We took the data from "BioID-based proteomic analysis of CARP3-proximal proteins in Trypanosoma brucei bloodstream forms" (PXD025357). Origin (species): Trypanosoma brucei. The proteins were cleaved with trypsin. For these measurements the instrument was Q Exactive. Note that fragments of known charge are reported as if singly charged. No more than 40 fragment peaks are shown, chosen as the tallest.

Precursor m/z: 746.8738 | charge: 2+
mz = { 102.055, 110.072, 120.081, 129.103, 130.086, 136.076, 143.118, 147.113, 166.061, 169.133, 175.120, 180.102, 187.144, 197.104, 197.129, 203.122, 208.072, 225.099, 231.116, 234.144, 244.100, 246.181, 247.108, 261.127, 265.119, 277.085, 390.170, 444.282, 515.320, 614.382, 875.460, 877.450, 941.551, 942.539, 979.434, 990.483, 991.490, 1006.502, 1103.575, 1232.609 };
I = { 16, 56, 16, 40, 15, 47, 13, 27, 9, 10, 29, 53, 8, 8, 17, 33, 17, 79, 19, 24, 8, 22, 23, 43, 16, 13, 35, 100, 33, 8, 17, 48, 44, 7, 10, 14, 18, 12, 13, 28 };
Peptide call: IM(+15.99)ELDC(+57.02)TVAPLSK (very strong)
Modified residues: oxidation on M2 and carbamidomethylation on C6 | Mass error: +1.2 ppm | Matched intensity: 43% | Measured neutral mass: 1491.733 Da | Order not shown by the fragments: I1-M2, C6-T7, P10-L11
Peak identities:
102.055,immonium E
129.103,y1-18
130.086,y1-17
147.113,y1
197.129,b2-64
234.144,y2
261.127,b2
390.170,b3
444.282,y4
515.320,y5
614.382,y6
875.460,y8
990.483,y9
991.490,y9 iso1
1103.575,y10
1232.609,y11